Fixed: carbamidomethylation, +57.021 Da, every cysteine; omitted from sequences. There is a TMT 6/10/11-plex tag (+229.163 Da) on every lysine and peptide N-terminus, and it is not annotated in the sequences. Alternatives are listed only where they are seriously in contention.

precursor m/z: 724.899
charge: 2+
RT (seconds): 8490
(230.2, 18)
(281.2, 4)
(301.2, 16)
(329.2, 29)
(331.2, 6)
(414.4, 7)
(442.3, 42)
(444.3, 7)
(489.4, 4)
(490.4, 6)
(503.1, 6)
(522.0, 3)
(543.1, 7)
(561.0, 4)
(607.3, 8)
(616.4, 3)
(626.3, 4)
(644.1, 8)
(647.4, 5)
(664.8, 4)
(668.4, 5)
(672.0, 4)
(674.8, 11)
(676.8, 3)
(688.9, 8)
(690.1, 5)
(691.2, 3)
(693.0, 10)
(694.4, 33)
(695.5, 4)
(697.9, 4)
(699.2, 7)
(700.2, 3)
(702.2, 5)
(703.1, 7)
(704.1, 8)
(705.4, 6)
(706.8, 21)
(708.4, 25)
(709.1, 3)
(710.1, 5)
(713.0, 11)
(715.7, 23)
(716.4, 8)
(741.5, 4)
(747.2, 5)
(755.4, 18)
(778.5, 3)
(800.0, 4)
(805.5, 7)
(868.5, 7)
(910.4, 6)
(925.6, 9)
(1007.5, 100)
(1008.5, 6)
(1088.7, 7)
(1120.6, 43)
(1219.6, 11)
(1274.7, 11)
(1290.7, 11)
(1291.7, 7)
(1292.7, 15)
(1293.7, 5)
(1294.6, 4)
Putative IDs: {"VIPSELGYGER": 0.99}
Explained intensity: 54%; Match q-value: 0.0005; Neutral mass: 1447.783 Da; Specificity: one end was not made by the enzyme; Order taken from the database: G9-E10
Fragment matches: a1 = 301.2; b1 = 329.2; a2 = 414.4; b2 = 442.3; y10++ = 561.0; b4 = 626.3; y6 = 694.4; y6 isotope = 695.5; precursor-H2O++ = 715.7; b5 = 755.4; y7-H2O = 805.5; b6 = 868.5; y8 = 910.4; b7 = 925.6; y9 = 1007.5; y9 isotope = 1008.5; b8 = 1088.7; y10 = 1120.6; b10 = 1274.7

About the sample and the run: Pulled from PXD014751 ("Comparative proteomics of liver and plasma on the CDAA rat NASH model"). Origin (species): Rattus norvegicus. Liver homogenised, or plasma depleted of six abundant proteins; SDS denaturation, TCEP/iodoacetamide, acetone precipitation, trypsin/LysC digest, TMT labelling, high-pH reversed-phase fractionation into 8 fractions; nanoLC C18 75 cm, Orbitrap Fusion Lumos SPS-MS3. Protease: trypsin. Measured on Orbitrap Fusion Lumos (CID). Fragments were measured at unit resolution, so match them within 0.5 m/z.